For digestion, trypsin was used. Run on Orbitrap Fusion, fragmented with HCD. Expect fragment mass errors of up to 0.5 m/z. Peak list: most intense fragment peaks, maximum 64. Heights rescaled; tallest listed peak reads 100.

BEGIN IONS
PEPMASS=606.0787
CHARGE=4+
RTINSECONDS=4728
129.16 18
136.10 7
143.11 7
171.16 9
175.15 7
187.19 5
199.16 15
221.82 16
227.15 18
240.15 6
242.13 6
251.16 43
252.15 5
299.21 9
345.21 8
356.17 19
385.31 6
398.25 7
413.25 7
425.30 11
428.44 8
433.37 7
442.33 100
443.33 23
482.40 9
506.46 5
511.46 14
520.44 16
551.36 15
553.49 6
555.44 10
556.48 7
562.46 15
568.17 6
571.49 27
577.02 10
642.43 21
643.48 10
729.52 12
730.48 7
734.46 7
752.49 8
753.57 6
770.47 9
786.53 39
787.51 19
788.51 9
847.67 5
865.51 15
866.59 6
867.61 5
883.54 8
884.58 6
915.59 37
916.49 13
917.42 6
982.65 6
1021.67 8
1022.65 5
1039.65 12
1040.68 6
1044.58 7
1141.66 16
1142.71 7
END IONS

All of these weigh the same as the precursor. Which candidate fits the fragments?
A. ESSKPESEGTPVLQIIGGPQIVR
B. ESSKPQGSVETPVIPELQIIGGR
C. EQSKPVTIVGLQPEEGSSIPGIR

Answer: C
b and y ions with a match: 1 for A, 4 for B and 20 for C.

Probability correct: 0.99
Identified fragments: {"175.15": "y(1)", "442.33": "y(4)", "221.82": "y(4)^2", "555.44": "y(5)", "642.43": "y(6)", "729.52": "y(7)", "786.53": "y(8)", "915.59": "y(9)", "1044.58": "y(10)", "1141.66": "y(11)", "571.49": "y(11)^2", "770.47": "b(7)", "883.54": "b(8)", "982.65": "b(9)", "1039.65": "b(10)", "520.44": "b(10)^2", "577.02": "b(11)^2", "425.30": "y(4)-NH3", "562.46": "y(11)-H2O^2", "240.15": "b(2)-H2O", "752.49": "b(7)-H2O", "865.51": "b(8)-H2O", "1021.67": "b(10)-H2O", "443.33": "y(4) 13C", "643.48": "y(6) 13C", "730.48": "y(7) 13C", "787.51": "y(8) 13C", "916.49": "y(9) 13C", "1040.68": "b(10) 13C", "1142.71": "y(11) 13C"}